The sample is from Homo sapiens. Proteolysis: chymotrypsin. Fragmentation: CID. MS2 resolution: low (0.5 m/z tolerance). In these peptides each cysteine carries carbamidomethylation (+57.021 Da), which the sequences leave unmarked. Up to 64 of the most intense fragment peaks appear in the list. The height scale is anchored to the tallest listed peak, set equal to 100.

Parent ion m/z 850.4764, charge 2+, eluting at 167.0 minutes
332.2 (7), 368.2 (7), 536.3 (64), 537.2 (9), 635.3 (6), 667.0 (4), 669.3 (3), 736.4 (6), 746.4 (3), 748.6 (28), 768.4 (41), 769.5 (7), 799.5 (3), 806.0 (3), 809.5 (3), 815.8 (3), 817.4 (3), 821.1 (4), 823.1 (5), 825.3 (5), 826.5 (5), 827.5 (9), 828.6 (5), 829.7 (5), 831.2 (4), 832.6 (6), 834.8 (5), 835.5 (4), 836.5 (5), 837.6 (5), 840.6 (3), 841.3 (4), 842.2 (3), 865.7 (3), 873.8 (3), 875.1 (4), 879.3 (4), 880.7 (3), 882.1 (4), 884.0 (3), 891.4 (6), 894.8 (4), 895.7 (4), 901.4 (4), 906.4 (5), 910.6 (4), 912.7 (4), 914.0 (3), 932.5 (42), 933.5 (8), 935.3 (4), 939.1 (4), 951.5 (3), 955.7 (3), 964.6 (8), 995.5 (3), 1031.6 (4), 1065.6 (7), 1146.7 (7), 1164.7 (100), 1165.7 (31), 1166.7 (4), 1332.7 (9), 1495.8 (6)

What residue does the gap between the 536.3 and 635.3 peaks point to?
The spacing comes out at 99.0. That corresponds to valine (V), residue mass 99.1.

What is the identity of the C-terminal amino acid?
W, that is, tryptophan.

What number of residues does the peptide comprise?
15 residues in total.

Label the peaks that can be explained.
368.2 (y2); 536.3 (y4); 537.2 (y4 M+1); 635.3 (y5); 669.3 (b6); 736.4 (y6); 768.4 (b7); 769.5 (b7 M+1); 817.4 (y7-H2O); 835.5 (y7); 932.5 (y8); 933.5 (y8 M+1); 964.6 (b9); 1031.6 (y9); 1065.6 (b10); 1146.7 (b11-H2O); 1164.7 (b11); 1165.7 (b11 M+1); 1332.7 (b13); 1495.8 (b14)

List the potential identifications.
#1 IPPLTFVPVTVPAYW (99%)

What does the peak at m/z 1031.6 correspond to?
m/z 1031.6, ion y9, the last 9 residues (VPVTVPAYW), charge 1+.